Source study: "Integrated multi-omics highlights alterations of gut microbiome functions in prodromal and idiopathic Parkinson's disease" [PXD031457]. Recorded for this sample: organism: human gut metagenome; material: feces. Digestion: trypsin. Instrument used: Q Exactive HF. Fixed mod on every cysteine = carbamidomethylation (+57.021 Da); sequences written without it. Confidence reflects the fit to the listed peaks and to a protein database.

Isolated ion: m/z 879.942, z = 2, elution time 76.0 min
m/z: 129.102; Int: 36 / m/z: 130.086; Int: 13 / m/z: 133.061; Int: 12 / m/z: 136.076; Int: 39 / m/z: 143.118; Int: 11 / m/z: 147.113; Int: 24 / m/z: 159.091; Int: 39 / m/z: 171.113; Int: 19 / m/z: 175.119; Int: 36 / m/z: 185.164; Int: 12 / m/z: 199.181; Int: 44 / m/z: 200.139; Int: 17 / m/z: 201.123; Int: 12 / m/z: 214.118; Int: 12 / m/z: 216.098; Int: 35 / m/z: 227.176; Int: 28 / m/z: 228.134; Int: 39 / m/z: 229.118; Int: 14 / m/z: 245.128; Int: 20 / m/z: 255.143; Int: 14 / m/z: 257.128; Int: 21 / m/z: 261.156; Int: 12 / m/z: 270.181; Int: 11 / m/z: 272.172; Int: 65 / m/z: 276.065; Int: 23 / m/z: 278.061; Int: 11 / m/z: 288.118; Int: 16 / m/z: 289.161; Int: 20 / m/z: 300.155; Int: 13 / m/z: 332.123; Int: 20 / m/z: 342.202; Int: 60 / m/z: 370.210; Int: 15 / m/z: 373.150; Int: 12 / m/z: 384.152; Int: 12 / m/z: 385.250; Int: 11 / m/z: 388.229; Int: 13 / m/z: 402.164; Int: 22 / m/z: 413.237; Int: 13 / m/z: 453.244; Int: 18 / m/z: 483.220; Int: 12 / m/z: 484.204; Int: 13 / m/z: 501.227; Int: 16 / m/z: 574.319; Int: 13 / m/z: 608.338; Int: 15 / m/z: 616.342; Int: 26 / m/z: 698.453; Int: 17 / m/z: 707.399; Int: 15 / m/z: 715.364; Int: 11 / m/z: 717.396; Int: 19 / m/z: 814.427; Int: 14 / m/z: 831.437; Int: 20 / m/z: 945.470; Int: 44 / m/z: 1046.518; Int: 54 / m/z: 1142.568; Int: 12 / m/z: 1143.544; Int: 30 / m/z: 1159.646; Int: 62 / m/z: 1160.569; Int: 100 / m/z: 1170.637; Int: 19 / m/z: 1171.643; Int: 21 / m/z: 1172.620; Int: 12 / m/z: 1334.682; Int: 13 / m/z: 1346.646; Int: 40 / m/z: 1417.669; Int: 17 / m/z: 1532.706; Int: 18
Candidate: LLDAWNTNNTGSSIPR (confidence 99%)
Modifications: none; Monoisotopic mass: 1757.8697 Da; Matched intensity: 52%; Bond coverage: 12 of 15; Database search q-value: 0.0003; Observed mass: 1757.869 Da
Annotation: {"159.091": "imm. W", "175.119": "y1", "199.181": "a2", "201.123": "internal SI", "216.098": "internal NT", "227.176": "b2", "229.118": "internal LD", "255.143": "y2-NH3", "272.172": "y2", "300.155": "internal LDA", "342.202": "b3", "373.150": "internal DAW", "385.250": "y3", "413.237": "b4", "616.342": "y6", "717.396": "y7", "831.437": "y8", "945.470": "y9", "1046.518": "y10", "1142.568": "y11-H2O", "1143.544": "b10", "1160.569": "y11", "1346.646": "y12", "1417.669": "y13", "1532.706": "y14"}